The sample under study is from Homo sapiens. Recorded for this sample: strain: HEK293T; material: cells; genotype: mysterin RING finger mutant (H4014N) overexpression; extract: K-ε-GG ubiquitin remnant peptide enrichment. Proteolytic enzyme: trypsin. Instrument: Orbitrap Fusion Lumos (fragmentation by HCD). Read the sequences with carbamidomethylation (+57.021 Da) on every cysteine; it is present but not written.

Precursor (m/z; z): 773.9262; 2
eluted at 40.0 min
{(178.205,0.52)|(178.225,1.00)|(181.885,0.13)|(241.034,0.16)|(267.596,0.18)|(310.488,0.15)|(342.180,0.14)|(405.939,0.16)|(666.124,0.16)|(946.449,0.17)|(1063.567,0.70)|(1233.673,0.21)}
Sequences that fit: {"AK[GG]AVPLIHQEGNR": "60%", "something unlisted": "40%"}
Fragment assignments: y9 1063.567, y11 1233.673